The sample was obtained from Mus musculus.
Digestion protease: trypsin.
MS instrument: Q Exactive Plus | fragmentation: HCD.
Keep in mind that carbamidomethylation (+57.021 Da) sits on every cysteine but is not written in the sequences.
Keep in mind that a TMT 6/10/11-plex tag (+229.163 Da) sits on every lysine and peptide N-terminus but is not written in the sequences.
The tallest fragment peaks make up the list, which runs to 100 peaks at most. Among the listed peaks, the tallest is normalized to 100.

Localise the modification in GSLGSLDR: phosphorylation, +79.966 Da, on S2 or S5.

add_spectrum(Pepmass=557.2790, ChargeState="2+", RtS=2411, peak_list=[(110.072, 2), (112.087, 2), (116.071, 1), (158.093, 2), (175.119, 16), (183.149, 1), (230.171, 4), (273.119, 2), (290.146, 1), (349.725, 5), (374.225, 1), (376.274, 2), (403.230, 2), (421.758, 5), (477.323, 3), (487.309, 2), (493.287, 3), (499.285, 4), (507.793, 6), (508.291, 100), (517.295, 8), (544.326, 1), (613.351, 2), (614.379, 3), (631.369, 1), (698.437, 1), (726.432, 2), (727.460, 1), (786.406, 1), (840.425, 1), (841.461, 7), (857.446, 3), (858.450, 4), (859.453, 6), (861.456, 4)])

S5, not S2, is consistent with b2 at 374.225, b3 at 487.309 and b4 at 544.326. S5 carries the modification: GSLGS(ph)LDR.

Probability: 0.99
Interpreted peaks: 112.087 (Imm-R-NH3) | 158.093 (y1-NH3) | 175.119 (y1) | 230.171 (whole tag) | 273.119 (y2-NH3) | 290.146 (y2) | 374.225 (b2) | 403.230 (y3) | 487.309 (b3) | 508.291 (precursor-H3PO4++) | 544.326 (b4) | 613.351 (b5-H3PO4) | 726.432 (b6-H3PO4) | 841.461 (b7-H3PO4)